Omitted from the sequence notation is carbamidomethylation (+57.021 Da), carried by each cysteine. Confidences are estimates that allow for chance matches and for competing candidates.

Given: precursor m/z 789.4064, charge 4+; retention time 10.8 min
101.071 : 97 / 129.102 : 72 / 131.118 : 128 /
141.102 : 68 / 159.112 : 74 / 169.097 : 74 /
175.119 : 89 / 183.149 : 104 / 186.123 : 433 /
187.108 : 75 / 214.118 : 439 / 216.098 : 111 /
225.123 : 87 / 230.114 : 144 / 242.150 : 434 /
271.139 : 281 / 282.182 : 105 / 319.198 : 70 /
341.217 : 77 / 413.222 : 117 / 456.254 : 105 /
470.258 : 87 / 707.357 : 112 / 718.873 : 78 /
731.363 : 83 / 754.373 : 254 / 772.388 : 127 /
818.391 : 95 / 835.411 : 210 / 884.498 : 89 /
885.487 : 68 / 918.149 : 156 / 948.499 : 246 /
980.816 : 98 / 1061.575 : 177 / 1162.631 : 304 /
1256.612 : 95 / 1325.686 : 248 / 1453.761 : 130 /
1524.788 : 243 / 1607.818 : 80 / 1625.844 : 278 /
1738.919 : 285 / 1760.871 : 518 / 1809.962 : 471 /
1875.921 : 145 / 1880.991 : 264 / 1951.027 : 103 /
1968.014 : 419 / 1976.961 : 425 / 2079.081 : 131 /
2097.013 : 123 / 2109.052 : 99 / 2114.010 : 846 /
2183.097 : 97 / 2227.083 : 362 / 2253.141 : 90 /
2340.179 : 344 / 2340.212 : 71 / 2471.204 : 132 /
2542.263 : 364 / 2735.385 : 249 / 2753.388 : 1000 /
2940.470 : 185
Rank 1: LQVENSTLSSQSAALTAQYTLLQNHHTAK
Assignment confidence: 99%
Competing matches: none
Formula: C135H220N40O47 | Theoretical neutral mass: 3153.6055 Da | Mass error: -2.8 ppm | Residues whose order the peaks leave open: L1-Q2, N5-T7, L8-S9, S10-Q11, N24-H25, T27-K29
Assignments:
ion	m/z
y16	1809.962
b2	242.150
y18	1968.014
y10	1162.631
y15	1738.919
y14	1625.844
y17	1880.991
b7-H2O	754.373
y11	1325.686
y8	948.499
y13	1524.788
y7	835.411
y9	1061.575
int SAA	230.114
y19-NH3	2079.081
y12	1453.761
b7	772.388
y6	707.357
int SQ	216.098
y4	456.254
y18-NH3	1951.027
imm(Q)	101.071
y20	2183.097
y7-NH3	818.391
b12-H2O	1256.612
y21-NH3	2253.141
b4	470.258
b2-NH3	225.123
y14-H2O	1607.818
y12-NH3^2	718.873
b3	341.217
y1-H2O	129.102
y3	319.198

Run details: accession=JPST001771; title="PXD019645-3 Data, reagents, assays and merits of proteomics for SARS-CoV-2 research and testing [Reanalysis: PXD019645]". Conditions of this sample: material: cells. Enzyme: trypsin. MS instrument: Orbitrap Fusion Lumos.